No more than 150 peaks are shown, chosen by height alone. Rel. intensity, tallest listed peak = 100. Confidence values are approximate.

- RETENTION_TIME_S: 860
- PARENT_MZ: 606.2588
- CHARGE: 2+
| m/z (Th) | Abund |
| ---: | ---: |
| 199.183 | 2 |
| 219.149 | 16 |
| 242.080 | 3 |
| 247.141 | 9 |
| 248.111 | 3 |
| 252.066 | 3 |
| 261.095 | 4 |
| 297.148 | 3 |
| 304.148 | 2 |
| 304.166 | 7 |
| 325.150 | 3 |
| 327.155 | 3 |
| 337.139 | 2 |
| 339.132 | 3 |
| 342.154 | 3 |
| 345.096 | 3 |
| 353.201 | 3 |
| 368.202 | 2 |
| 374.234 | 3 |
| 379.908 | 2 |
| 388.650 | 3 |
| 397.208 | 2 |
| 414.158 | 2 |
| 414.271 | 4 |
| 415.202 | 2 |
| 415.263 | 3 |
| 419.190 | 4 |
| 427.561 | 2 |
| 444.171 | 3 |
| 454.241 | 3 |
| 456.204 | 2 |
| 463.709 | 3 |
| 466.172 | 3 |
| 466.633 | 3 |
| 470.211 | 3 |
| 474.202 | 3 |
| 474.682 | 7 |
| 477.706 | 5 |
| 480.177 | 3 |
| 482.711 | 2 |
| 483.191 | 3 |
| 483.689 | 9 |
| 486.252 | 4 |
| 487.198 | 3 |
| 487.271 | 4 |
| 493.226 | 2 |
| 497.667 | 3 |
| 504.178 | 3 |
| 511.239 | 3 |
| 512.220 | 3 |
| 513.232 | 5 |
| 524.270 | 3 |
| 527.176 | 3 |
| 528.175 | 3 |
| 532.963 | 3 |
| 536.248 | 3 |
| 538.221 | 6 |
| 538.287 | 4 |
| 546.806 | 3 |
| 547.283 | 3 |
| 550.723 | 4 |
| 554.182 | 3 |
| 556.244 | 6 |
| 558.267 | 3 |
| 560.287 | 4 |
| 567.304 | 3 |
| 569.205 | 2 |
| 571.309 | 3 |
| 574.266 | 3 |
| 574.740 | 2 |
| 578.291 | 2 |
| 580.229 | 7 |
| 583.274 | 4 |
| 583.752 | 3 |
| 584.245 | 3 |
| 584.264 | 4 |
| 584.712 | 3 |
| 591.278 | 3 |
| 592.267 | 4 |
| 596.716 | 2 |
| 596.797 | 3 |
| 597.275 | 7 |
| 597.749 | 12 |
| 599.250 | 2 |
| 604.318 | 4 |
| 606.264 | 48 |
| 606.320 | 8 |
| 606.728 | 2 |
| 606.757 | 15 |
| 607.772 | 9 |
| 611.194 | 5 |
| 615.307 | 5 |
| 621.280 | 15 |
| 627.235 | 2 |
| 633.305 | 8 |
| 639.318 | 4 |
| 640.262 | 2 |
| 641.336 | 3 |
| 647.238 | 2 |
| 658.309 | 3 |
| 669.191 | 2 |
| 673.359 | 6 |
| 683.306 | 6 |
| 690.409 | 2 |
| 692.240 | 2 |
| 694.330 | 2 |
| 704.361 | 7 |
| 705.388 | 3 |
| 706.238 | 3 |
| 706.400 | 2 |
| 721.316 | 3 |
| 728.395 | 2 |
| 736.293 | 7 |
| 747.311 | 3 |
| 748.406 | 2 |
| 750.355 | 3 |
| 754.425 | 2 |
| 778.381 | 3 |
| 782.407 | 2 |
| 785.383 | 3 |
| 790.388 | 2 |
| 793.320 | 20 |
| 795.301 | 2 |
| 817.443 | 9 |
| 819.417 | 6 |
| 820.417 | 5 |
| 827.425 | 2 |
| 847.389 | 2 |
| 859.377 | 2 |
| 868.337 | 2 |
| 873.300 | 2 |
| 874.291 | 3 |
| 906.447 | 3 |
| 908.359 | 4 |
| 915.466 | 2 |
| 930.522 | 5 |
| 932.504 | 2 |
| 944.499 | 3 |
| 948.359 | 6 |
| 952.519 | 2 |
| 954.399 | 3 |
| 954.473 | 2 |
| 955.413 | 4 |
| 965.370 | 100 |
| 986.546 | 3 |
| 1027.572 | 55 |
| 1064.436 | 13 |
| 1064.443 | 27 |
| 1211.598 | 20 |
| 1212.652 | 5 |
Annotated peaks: 965.370 = y9 | 1064.443 = y10 | 793.320 = y7 | 219.149 = a2 | 621.280 = y5 | 597.749 = precursor-NH3++ | 247.141 = b2 | 474.682 = y9-NH3++ | 304.166 = b3 | 736.293 = y6 | 948.359 = y9-NH3 | 419.190 = b4 | 908.359 = y8 | 483.191 = y9++ | 388.650 = y7-NH3++
ID: FVGDGDNNMSR
Match confidence: 99%
Modified residues: none | Elemental formula: C48H74N16O19S | Mass error: -0.5 ppm | Observed mass: 1210.503 Da | Termini: one end was not made by the enzyme | Residues the ladder does not order: N7-R11

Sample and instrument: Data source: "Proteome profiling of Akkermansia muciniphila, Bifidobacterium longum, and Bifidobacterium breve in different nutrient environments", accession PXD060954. The sample under study is from Akkermansia muciniphila ATCC BAA-835. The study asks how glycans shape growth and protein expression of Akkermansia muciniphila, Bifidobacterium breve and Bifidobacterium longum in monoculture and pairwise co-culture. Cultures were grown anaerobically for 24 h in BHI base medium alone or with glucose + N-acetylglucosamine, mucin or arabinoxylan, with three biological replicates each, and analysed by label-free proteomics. Sample conditions: strain: ATCC BAA-835; treatment: monoculture; medium: BHI base medium; material: cell pellet; time: 24 h. Protease used: trypsin. Spectrometer: timsTOF Pro.